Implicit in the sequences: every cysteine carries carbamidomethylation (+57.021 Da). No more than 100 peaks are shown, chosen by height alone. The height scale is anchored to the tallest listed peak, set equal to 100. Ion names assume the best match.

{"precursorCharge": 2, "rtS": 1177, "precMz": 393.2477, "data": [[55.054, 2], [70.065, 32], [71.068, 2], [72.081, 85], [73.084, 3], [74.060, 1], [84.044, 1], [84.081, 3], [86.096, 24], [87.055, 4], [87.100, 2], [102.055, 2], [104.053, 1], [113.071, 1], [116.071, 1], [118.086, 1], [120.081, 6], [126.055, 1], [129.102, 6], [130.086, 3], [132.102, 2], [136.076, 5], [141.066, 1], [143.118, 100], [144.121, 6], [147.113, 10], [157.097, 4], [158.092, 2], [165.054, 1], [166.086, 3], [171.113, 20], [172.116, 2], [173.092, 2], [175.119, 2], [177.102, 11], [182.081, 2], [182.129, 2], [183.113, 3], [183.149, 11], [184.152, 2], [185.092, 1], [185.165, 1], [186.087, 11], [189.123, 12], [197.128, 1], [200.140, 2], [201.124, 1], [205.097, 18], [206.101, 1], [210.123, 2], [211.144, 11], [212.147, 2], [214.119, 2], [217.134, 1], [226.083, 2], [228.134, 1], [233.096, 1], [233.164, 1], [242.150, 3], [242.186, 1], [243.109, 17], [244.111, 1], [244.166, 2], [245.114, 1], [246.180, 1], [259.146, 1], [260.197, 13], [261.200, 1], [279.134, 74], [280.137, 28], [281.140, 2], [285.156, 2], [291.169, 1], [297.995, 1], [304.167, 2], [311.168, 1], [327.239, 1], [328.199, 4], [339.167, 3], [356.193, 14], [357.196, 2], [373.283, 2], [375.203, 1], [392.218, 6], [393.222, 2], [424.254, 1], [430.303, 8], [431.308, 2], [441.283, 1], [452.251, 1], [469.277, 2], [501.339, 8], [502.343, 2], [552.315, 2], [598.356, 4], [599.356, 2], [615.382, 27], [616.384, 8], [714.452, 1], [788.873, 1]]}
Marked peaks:
- y1 +K, 147.113
- y2 +L, 260.197
- y3 +L, 373.283
- y4 +G, 430.303
- y5 +A, 501.339
- y6 +N, 615.382
- y7 +V, 714.452
- b2 +AV, 171.113
- b3 +N, 285.156
- b4 +A, 356.193
- y1-18, 129.102
- y1-17, 130.086
- y2-18, 242.186
- y6-17, 598.356
- b4-17, 339.167
- a2, 143.118
- a4, 328.199
- int(NA-28), 158.092
- int(NA), 186.087
- int(VN), 214.119
- int(AGL), 242.150
- int(NAG), 243.109
- immonium V, 72.081
- immonium K-17, 84.081
- immonium L/I, 86.096
- immonium N, 87.055
- immonium V+i, 73.084
- immonium L/I+i, 87.100
- a2+i, 144.121
- b2+i, 172.116
- int(NAG)+i, 244.111
- y2+i, 261.200
- b4+i, 357.196
- y4+i, 431.308
- y5+i, 502.343
- y6-17+i, 599.356
- y6+i, 616.384
Assignment: AVNAGLLK
Estimated probability: 0.99
Alternatives: none close
PTMs: none | Formula: C35H64N10O10 | Explained intensity: 58% | Cleavages seen: 7 of 7 | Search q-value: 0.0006 | Order not fixed by the main ion series: none

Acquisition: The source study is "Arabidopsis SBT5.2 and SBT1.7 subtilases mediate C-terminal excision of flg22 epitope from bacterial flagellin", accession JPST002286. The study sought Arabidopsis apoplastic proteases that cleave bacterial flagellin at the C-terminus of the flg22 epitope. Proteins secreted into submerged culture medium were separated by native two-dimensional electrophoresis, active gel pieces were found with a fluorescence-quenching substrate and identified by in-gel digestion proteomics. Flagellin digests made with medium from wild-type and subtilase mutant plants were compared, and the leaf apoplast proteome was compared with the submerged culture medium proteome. Conditions of this sample: organism: Arabidopsis thaliana; strain: Columbia; material: leaf apoplastic fluid; genotype: wild type; extract: Lys-C/trypsin digest. The digestion used trypsin. Fragment spectra were generated by HCD and measured on Q Exactive.